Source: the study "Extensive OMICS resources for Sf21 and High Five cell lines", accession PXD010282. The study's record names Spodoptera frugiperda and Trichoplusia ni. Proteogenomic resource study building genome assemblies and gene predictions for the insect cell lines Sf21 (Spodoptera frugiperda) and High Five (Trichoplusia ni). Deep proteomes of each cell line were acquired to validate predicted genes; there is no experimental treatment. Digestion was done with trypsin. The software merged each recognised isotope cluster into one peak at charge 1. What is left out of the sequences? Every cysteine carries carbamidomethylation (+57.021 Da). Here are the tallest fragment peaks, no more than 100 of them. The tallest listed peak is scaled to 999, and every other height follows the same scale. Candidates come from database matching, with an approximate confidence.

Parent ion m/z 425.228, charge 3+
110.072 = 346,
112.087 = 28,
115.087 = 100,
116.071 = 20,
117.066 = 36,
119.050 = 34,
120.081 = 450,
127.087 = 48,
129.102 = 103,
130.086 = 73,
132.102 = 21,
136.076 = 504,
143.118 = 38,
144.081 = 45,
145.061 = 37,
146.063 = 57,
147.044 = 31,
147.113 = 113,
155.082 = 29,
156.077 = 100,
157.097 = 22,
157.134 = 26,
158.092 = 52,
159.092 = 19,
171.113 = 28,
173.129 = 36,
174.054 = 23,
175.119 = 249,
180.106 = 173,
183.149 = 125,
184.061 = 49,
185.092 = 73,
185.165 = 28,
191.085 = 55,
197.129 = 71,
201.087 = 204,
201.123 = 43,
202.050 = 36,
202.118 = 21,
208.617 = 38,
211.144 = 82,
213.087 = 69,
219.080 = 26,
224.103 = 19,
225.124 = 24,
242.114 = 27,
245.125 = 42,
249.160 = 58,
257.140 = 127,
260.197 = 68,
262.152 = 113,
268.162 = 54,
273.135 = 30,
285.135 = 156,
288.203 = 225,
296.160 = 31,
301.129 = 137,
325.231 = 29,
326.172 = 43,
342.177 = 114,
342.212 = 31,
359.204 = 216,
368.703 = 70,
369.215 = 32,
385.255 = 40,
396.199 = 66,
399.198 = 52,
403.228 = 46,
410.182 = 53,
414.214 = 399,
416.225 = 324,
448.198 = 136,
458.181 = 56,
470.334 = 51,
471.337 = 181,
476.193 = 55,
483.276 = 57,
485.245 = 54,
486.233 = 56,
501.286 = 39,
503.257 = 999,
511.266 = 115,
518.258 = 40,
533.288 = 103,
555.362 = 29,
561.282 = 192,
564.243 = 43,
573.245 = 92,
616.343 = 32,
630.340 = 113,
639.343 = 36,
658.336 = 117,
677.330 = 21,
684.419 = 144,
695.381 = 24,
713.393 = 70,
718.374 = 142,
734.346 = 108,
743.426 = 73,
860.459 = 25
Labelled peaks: 175.12 y1+ +R, 262.15 y2+ +S, 359.20 y3+ +P, 180.11 y3++, 416.23 y4+ +G, 208.62 y4++, 503.26 y5+ +S, 616.34 y6+ +I, 713.39 y7+ +P, 860.46 y8+ +F, 414.21 b3+ +LYH, 561.28 b4+ +F, 658.34 b5+ +P, 158.09 y1-NH3+, 245.13 y2-NH3+, 342.18 y3-NH3+, 399.20 y4-NH3+, 485.25 y5-H2O+, 486.23 y5-NH3+, 695.38 y7-H2O+, 396.20 b3-H2O+, 249.16 a2+, 533.29 a4+, 630.34 a5+, 117.07 internal-SG-CO, 127.09 internal-GP-CO, 145.06 internal-SG, 155.08 internal-GP, 157.10 internal-PS-CO, 173.13 internal-IS-CO, 183.15 internal-PI-CO, 185.09 internal-PS, 201.12 internal-IS, 211.14 internal-PI, 224.10 internal-SGP-H2O, 242.11 internal-SGP, 257.14 internal-HF-CO, 273.14 internal-YH-CO, 285.14 internal-HF, 301.13 internal-YH, 448.20 internal-YHF, 110.07 immonium H, 112.09 immonium R-NH3, 120.08 immonium F, 136.08 immonium Y
Matches:
  LYHFPISGPSR	0.99
Formula: C60H88N16O15
Matched intensity: 64%
Bonds covered: 8 of 10
Precursor neutral mass: 1272.662 Da
Residues whose order the peaks leave open: L1-H3